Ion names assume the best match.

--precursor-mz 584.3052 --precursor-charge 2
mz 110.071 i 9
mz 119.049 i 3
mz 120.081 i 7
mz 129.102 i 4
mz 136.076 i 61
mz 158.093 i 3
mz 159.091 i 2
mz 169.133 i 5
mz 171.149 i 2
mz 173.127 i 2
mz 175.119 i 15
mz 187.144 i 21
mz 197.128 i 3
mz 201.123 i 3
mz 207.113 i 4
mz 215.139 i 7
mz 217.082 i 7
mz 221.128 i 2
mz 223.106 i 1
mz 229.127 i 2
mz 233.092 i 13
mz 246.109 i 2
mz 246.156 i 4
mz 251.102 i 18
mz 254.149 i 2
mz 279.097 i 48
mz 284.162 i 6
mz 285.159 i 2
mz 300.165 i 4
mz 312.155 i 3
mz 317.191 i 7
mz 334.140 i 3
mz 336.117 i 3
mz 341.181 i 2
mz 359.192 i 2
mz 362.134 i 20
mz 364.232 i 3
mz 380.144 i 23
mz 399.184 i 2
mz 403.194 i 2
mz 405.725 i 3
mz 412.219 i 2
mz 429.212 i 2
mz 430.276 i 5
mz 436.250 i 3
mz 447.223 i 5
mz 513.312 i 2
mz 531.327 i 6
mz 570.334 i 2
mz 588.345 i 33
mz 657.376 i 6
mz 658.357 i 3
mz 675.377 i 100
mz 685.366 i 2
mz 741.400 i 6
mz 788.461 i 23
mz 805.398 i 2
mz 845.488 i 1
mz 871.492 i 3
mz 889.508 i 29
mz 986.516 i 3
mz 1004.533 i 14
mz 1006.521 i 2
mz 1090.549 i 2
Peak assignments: 136.076: immonium Y; 158.093: y1-NH3; 173.127: internal LS-CO; 175.119: y1; 187.144: internal TL-CO; 197.128: internal TL-H2O; 201.123: internal LS; 215.139: internal TL; 217.082: internal DT; 229.127: y2-NH3; 246.109: internal SGT; 246.156: y2; 251.102: a2; 279.097: b2; 300.165: y3-NH3; 317.191: y3; 359.192: internal TLSG; 362.134: b3-H2O; 380.144: b3; 430.276: y4; 436.250: y9-H2O 2+; 513.312: y5-H2O; 531.327: y5; 570.334: y6-H2O; 588.345: y6; 658.357: y7-NH3; 675.377: y7; 788.461: y8; 871.492: y9-H2O; 889.508: y9; 986.516: y10-H2O; 1004.533: y10
Top hit: YDTLSGTLAAR
Conf.: firm, 99%
PTMs: none | Observed mass: 1166.596 Da | Order not shown by the fragments: none

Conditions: The protein sample was treated with trypsin for digestion. Measured on Q Exactive (HCD).